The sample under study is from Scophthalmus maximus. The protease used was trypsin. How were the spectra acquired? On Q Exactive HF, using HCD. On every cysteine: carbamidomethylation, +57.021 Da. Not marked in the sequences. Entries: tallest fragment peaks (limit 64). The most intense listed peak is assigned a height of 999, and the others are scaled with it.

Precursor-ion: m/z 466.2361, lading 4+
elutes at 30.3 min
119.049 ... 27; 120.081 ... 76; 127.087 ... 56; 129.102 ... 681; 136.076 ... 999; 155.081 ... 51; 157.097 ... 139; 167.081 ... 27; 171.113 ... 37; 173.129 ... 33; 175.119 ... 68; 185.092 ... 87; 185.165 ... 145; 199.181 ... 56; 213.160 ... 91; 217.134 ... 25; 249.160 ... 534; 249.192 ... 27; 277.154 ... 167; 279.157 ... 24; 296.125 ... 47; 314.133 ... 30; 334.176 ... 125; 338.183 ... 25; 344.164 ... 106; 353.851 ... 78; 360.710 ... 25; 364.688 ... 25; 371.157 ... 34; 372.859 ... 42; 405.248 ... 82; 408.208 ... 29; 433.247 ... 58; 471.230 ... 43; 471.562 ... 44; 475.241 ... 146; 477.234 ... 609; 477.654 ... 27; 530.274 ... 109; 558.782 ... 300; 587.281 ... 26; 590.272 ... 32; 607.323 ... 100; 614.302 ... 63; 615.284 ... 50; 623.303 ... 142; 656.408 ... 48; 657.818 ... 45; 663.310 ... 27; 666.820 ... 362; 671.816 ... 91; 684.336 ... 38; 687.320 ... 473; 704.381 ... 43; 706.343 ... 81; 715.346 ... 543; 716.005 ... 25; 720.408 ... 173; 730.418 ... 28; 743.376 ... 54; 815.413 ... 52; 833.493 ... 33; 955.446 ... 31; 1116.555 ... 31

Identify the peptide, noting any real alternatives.
YLGVPSEGPFKPDHYR
ID confidence: 99%

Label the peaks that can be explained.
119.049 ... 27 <?>; 120.081 ... 76 <Imm-F>; 127.087 ... 56 <int GP-CO>; 129.102 ... 681 <int GV-CO>; 136.076 ... 999 <Imm-Y>; 155.081 ... 51 <int GP>; 157.097 ... 139 <int GV>; 167.081 ... 27 <int PS-H2O>; 171.113 ... 37 <int LG>; 173.129 ... 33 <?>; 175.119 ... 68 <y1>; 185.092 ... 87 <int PS>; 185.165 ... 145 <?>; 199.181 ... 56 <?>; 213.160 ... 91 <?>; 217.134 ... 25 <?>; 249.160 ... 534 <a2>; 249.192 ... 27 <?>; 277.154 ... 167 <b2>; 279.157 ... 24 <?>; 296.125 ... 47 <int PSE-H2O>; 314.133 ... 30 <int PSE>; 334.176 ... 125 <b3>; 338.183 ... 25 <y2>; 344.164 ... 106 <y5²⁺>; 353.851 ... 78 <y8³⁺>; 360.710 ... 25 <?>; 364.688 ... 25 <?>; 371.157 ... 34 <int PSEG>; 372.859 ... 42 <y9³⁺>; 405.248 ... 82 <a4>; 408.208 ... 29 <y6²⁺>; 433.247 ... 58 <b4>; 471.230 ... 43 <?>; 471.562 ... 44 <?>; 475.241 ... 146 <y3>; 477.234 ... 609 <y12³⁺>; 477.654 ... 27 <?>; 530.274 ... 109 <y8²⁺>; 558.782 ... 300 <y9²⁺>; 587.281 ... 26 <?>; 590.272 ... 32 <y4>; 607.323 ... 100 <?>; 614.302 ... 63 <y10-H2O²⁺>; 615.284 ... 50 <?>; 623.303 ... 142 <y10²⁺>; 656.408 ... 48 <?>; 657.818 ... 45 <y11-H2O²⁺>; 663.310 ... 27 <?>; 666.820 ... 362 <y11²⁺>; 671.816 ... 91 <?>; 684.336 ... 38 <?>; 687.320 ... 473 <y5>; 704.381 ... 43 <?>; 706.343 ... 81 <y12-H2O²⁺>; 715.346 ... 543 <y12²⁺>; 716.005 ... 25 <?>; 720.408 ... 173 <?>; 730.418 ... 28 <?>; 743.376 ... 54 <?>; 815.413 ... 52 <y6>; 833.493 ... 33 <?>; 955.446 ... 31 <?>; 1116.555 ... 31 <y9>

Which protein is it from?
Adenosylhomocysteinase (F2P81_025401, A0A6A4RIN4), residues 610 to 625 (shared; other genes: 1).

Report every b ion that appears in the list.
b2, b3 and b4.